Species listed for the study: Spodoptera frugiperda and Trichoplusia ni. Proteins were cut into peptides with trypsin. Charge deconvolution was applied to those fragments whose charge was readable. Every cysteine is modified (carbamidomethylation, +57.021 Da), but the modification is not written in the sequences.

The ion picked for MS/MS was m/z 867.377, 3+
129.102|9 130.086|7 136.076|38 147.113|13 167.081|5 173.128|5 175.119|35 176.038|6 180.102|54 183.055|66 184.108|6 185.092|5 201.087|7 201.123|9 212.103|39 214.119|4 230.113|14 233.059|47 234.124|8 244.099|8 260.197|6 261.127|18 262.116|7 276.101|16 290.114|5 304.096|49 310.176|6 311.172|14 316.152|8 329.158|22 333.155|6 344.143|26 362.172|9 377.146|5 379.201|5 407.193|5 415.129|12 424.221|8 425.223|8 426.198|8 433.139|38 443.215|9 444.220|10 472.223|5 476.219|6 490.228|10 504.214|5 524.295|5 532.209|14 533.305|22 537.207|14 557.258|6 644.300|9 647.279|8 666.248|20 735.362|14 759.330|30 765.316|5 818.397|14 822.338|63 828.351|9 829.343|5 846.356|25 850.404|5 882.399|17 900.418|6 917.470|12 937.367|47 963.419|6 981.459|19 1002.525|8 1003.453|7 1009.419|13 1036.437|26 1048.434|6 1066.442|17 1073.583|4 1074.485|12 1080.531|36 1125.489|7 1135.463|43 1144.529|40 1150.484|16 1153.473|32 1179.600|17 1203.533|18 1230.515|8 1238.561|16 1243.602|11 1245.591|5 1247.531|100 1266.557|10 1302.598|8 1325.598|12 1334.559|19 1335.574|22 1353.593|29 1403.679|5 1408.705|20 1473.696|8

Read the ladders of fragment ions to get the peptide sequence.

The precursor sits at m/z 867.377 with charge 3+, so the neutral mass is 2599.109 Da.

y series, read from the C-terminus, starting from water plus a proton (19.018):
y1 175.119: +156.101 = R
y(n) 537.207: +362.088 = an unassigned stretch
y(n) 666.248: +129.041 = E
y(n) 765.316: +99.068 = V
y(n) 822.338: +57.022 = G
y(n) 937.367: +115.029 = D
y(n) 1036.437: +99.070 = V
y(n) 1150.484: +114.047 = N
y(n) 1247.531: +97.047 = P
y(n) 1334.559: +87.028 = S
End of the y ladder to MH+: 1265.56 = an unassigned stretch

b series, N-terminal residue first, counted from a proton (1.007):
b(n) 644.300: +643.293 = an unassigned stretch
b(n) 759.330: +115.030 = D
b(n) 846.356: +87.026 = S
b(n) 1009.419: +163.063 = Y
b(n) 1066.442: +57.023 = G
b(n) 1153.473: +87.031 = S
b(n) 1266.557: +113.084 = L/I
b(n) 1353.593: +87.036 = S

These singly charged ions give only part of the sequence: {643.293}DSYGSLSPNVDGVE{362.088}R. L is written for L/I.

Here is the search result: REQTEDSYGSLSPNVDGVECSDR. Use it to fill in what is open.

REQTE accounts for the 643.293 gap (calc. 643.293).
C[+57.0215]SD accounts for the 362.088 gap (calc. 362.090).
Its calculated mass is 2599.109 Da, and the precursor gives 2599.109.

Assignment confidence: firm, 99%
Fragment annotation: 136.076 Imm-Y; 175.119 y(1); 311.172 int. PNV; 426.198 int. PNVD; 537.207 y(4); 644.300 b(5); 666.248 y(5); 759.330 b(6); 765.316 y(6); 822.338 y(7); 828.351 b(7)-H2O; 846.356 b(7); 937.367 y(8); 1009.419 b(8); 1036.437 y(9); 1048.434 b(9)-H2O; 1066.442 b(9); 1135.463 b(10)-H2O; 1150.484 y(10); 1153.473 b(10); 1230.515 y(11)-NH3; 1238.561 a(11); 1247.531 y(11); 1266.557 b(11); 1325.598 a(12); 1334.559 y(12); 1335.574 b(12)-H2O; 1353.593 b(12)